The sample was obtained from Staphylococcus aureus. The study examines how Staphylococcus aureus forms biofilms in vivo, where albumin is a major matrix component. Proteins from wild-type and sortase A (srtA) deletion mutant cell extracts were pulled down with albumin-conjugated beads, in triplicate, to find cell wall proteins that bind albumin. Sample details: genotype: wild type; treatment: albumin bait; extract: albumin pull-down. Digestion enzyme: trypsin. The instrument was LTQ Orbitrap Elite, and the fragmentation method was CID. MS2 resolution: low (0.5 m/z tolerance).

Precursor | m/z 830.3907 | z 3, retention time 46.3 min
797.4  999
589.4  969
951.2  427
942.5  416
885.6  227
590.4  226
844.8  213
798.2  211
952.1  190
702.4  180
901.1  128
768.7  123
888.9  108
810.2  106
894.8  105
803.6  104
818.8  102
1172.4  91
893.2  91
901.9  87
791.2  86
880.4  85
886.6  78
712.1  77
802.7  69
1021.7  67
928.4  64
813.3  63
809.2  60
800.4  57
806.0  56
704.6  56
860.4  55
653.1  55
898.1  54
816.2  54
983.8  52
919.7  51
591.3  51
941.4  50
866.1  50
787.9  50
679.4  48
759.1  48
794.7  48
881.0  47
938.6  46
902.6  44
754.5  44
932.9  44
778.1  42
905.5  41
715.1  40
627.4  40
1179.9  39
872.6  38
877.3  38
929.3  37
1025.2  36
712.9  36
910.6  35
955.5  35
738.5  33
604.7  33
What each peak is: 589.4 y5; 702.4 y6 +L; 803.6 y7 +T; 704.6 b6; 768.7 b13++; 894.8 b15++ +C[+47.9847]T; 951.2 b16++ +L; 1172.4 b20++; 885.6 b15-H2O++; 590.4 y5 isotope
Proposed peptide: AFDEKLFTFHADIC[+47.9847]TLPDTEK
Assignment confidence: fairly high, 85%
Also possible: -
Modifications: trioxidation on C14 | Chemical formula: C111H165N25O38S | Calculated monoisotopic mass: 2488.1468 Da | Bond coverage: 6 of 20 | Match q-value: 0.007 | Protein: Albumin (ALB, P02769) | Location: 524-544 | Protein's organism: Bos taurus | Residues the ladder does not order: A1-L6, F7-I13, P17-E20